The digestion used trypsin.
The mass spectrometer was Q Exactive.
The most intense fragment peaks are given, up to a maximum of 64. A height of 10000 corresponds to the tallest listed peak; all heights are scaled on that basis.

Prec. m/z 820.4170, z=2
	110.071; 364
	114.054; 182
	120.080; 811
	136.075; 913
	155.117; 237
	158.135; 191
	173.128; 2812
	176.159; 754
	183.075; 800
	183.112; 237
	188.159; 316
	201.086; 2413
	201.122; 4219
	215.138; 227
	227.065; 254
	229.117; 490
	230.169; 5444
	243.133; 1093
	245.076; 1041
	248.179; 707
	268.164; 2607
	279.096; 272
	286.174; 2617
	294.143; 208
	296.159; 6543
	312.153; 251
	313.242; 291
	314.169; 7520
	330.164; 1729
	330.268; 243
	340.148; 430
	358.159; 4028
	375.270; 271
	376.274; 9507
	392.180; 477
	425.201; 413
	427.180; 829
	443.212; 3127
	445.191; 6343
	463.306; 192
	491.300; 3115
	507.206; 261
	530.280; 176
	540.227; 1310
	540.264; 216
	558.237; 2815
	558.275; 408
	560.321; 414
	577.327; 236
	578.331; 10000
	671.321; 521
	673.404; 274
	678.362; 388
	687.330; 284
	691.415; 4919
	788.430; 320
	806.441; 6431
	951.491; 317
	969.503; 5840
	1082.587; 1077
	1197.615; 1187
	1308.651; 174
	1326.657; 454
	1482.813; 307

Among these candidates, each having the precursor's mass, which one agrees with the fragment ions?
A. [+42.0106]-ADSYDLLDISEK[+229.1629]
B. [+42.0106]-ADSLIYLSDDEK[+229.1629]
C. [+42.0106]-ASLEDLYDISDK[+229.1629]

Option C. Totals of matched b and y ions: 2 for A, 2 for B and 15 for C.

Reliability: very strong, 99%
Assigned peaks: b1 at 114.054; imm. Y at 136.075; SL-CO internal at 173.128; b2-H2O at 183.075; SL-H2O internal at 183.112; b2 at 201.086; SL internal at 201.122; LE-CO internal at 215.138; ED-H2O internal at 227.065; DL internal at 229.117; intact tag at 230.169; LE internal at 243.133; ED internal at 245.076; YD internal at 279.096; a3 at 286.174; b3-H2O at 296.159; SLE-H2O internal at 312.153; b3 at 314.169; SLE internal at 330.164; LED-H2O internal at 340.148; LED internal at 358.159; y1 at 376.274; DLY internal at 392.180; b4-H2O at 425.201; b4 at 443.212; SLED internal at 445.191; y2 at 491.300; DLYD internal at 507.206; b5-H2O at 540.227; b5 at 558.237; y3-H2O at 560.321; y3 at 578.331; b6 at 671.321; y4-H2O at 673.404; y4 at 691.415; y5-H2O at 788.430; y5 at 806.441; y6-H2O at 951.491; y6 at 969.503; y7 at 1082.587; y8 at 1197.615; y9-H2O at 1308.651; y9 at 1326.657